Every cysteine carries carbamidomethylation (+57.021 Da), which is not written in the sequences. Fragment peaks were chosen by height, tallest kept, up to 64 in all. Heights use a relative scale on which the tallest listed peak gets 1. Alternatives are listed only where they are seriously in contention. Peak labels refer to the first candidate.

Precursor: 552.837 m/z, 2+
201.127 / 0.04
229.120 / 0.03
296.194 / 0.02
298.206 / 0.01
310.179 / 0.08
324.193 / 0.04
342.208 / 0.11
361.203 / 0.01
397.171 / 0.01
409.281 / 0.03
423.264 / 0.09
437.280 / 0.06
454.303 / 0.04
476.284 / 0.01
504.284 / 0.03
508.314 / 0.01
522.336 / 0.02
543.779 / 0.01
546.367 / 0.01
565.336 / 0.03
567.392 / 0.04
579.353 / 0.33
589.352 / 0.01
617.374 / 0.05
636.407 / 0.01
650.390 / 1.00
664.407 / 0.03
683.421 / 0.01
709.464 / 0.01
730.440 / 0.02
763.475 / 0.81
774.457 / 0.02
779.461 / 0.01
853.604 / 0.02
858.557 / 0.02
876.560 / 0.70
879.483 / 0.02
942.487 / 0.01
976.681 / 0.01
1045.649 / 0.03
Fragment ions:
310.179 y2 +YK
423.264 y3 +L
522.336 y4 +V
579.353 y5 +G
650.390 y6 +A
763.475 y7 +I
876.560 y8 +L
229.120 b2 +EV
342.208 b3 +L
324.193 b3-H2O
437.280 b4-H2O
508.314 b5-H2O
565.336 b6-H2O
664.407 b7-H2O
201.127 a2
Plausible peptides:
- EVLIAGVLYK [firm, 99%]
Modified residues: none
Chemical formula: C53H89N11O14
Bond coverage: 7 of 9
Protein: inorganic diphosphatase (AM587_10007706, W2HIV5)
Protein positions: 24-33
Measured neutral mass: 1103.659 Da
Stretches of unproven order: E1-V2, Y9-K10

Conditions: The sample under study is from Phytophthora nicotianae. Sample details: material: zoospore flagella membrane fraction; time: zoospore stage; medium: V8 liquid medium, then 2% water agar for 7 days, zoospores released in water; extract: membrane-enriched (Mem-PER), SDS-PAGE gel band in-gel tryptic digest. Digest: trypsin. The peptides were measured on timsTOF Pro.